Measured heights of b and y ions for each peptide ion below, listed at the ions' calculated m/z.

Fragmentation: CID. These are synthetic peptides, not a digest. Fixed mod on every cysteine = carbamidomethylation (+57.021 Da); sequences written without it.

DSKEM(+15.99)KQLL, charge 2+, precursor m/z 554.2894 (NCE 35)
203.066/2 <b_2> | 245.186/9 <y_2> | 331.161/3 <b_3> | 368.171/1 <b_6++> | 373.245/3 <y_3> | 432.200/8 <b_7++>
453.260/19 <y_7++> | 460.204/6 <b_4> | 488.742/51 <b_8++> | 496.776/100 <y_8++> | 501.340/7 <y_4> | 607.239/8 <b_5>
648.375/8 <y_5> | 735.334/14 <b_6> | 777.417/11 <y_6> | 863.393/9 <b_7> | 905.512/1 <y_7> | 976.477/2 <b_8>

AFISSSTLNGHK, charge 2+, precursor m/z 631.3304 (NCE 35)
219.113/21 <b_2> | 284.172/1 <y_2> | 332.197/13 <b_3> | 341.193/5 <y_3> | 419.229/10 <b_4> | 422.220/4 <y_8++>
455.236/10 <y_4> | 465.736/22 <y_9++> | 506.261/3 <b_5> | 522.278/63 <y_10++> | 558.278/1 <b_11++> | 568.320/11 <y_5>
593.293/4 <b_6> | 595.812/14 <y_11++> | 669.368/22 <y_6> | 694.341/2 <b_7> | 756.400/60 <y_7> | 807.425/4 <b_8>
843.432/58 <y_8> | 921.468/3 <b_9> | 930.464/100 <y_9> | 1043.548/27 <y_10> | 1115.548/8 <b_11>

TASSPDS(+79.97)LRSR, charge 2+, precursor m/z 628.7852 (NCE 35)
260.124/1 <b_3> | 262.151/10 <y_2> | 347.156/4 <b_4> | 349.671/4 <y_5++> | 407.184/38 <y_6++> | 418.252/17 <y_3>
444.209/3 <b_5> | 455.711/66 <y_7++> | 498.213/4 <b_9++> | 499.227/67 <y_8++> | 531.336/30 <y_4> | 541.729/4 <b_10++>
542.743/100 <y_9++> | 559.236/21 <b_6> | 578.261/7 <y_10++> | 698.335/40 <y_5> | 726.234/3 <b_7> | 813.361/7 <y_6>
839.318/4 <b_8> | 910.414/31 <y_7> | 995.419/8 <b_9> | 997.446/5 <y_8> | 1082.451/4 <b_10> | 1084.478/3 <y_9>

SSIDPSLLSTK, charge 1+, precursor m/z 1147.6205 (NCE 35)
335.193/1 <y_3> | 448.277/5 <y_4> | 561.361/3 <y_5> | 648.393/1 <y_6> | 700.351/4 <b_7> | 745.445/100 <y_7>
813.435/7 <b_8> | 860.472/5 <y_8> | 900.467/3 <b_9> | 973.556/2 <y_9> | 1001.515/2 <b_10>

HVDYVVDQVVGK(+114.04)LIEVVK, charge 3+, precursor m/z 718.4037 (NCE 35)
237.135/7 <b_2> | 237.650/2 <y_4++> | 246.181/5 <y_2> | 258.116/1 <b_4++> | 294.192/1 <y_5++> | 345.250/11 <y_3>
352.162/2 <b_3> | 357.184/4 <b_6++> | 414.698/7 <b_7++> | 471.803/10 <y_7++> | 474.292/27 <y_4> | 478.727/7 <b_8++>
500.313/13 <y_8++> | 515.225/6 <b_4> | 528.261/23 <b_9++> | 549.848/36 <y_9++> | 587.376/27 <y_5> | 599.382/11 <y_10++>
606.306/7 <b_11++> | 614.293/38 <b_5> | 663.411/15 <y_11++> | 700.460/100 <y_6> | 713.362/2 <b_6> | 727.375/3 <b_12++>
770.459/9 <y_13++> | 783.917/5 <b_13++> | 819.993/7 <y_14++> | 828.389/18 <b_7> | 840.459/10 <b_14++> | 901.525/10 <y_15++>
904.981/10 <b_15++> | 942.598/13 <y_7> | 954.515/14 <b_16++> | 956.447/61 <b_8> | 959.038/40 <y_16++> | 999.620/58 <y_8>
1004.049/15 <b_17++> | 1008.572/12 <y_17++> | 1055.516/33 <b_9> | 1098.688/32 <y_9> | 1154.584/24 <b_10> | 1197.757/4 <y_10>
1211.605/4 <b_11> | 1325.815/2 <y_11> | 1440.842/2 <y_12>

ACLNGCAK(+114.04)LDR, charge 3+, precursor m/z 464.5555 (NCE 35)
175.119/3 <y_1> | 232.075/15 <b_2> | 290.146/5 <y_2> | 323.188/4 <y_4++> | 345.159/4 <b_3> | 358.706/5 <y_5++>
403.230/15 <y_3> | 438.721/7 <y_6++> | 459.202/1 <b_4> | 467.232/1 <y_7++> | 495.218/2 <b_8++> | 516.224/3 <b_5>
524.254/20 <y_8++> | 551.760/11 <b_9++> | 580.796/100 <y_9++> | 609.274/2 <b_10++> | 645.368/5 <y_4> | 660.811/6 <y_10++>
676.254/1 <b_6> | 716.405/4 <y_5> | 933.457/2 <y_7>

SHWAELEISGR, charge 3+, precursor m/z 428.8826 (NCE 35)
175.119/7 <y_1> | 216.632/32 <y_4++> | 225.098/5 <b_2> | 232.140/38 <y_2> | 281.153/15 <y_5++> | 306.132/6 <b_5++>
319.172/100 <y_3> | 337.695/29 <y_6++> | 362.674/62 <b_6++> | 402.217/3 <y_7++> | 411.178/16 <b_3> | 432.257/21 <y_4>
482.215/5 <b_4> | 483.738/79 <b_8++> | 527.254/37 <b_9++> | 530.775/3 <y_9++> | 561.299/38 <y_5> | 611.257/38 <b_5>
674.383/3 <y_6> | 724.341/29 <b_6> | 853.384/36 <b_7>

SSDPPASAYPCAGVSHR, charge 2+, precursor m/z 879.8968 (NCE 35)
555.241/2 <b_6> | 642.273/1 <b_7> | 686.825/1 <y_13++> | 713.310/3 <b_8> | 735.351/100 <y_14++> | 792.841/2 <b_16++>
883.420/3 <y_8> | 1046.484/4 <y_9> | 1117.521/2 <y_10> | 1204.494/3 <b_12>